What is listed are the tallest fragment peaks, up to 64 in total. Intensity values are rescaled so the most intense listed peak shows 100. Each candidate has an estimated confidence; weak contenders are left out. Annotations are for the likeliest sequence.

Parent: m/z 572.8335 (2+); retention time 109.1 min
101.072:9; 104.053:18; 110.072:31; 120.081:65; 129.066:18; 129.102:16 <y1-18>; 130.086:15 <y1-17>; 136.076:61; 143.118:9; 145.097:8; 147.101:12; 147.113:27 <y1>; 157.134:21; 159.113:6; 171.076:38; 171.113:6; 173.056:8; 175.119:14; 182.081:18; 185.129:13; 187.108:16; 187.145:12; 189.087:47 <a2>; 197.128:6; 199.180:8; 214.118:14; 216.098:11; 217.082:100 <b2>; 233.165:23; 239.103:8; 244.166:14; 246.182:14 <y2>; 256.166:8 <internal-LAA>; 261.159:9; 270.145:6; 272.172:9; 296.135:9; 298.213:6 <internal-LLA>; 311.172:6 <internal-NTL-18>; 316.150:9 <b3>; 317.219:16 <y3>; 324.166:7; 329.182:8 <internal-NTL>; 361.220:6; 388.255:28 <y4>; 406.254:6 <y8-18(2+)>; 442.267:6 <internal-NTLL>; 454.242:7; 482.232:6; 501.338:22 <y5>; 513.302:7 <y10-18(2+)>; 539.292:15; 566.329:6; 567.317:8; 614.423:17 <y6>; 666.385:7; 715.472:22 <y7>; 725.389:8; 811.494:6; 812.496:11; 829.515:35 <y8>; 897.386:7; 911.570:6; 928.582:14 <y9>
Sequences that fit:
1) TDVNTLLAAVK - 99%
PTMs: none
Formula: C50H89N13O17
Theoretical neutral mass: 1143.6499 Da
Protein match: FAS1 domain-containing protein (CHLRE_12g492700v5, A0A2K3D1W1)
Observed mass: 1143.652 Da
Order not fixed by the main ion series: T1-D2

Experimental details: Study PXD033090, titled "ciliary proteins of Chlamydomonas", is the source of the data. The biological material was derived from Chlamydomonas reinhardtii. Sample conditions: strain: 21gr (CC-1690, mt+); genotype: wild type; material: cilia. Proteolysis was carried out with trypsin. How were the spectra acquired? On Q Exactive HF, using HCD.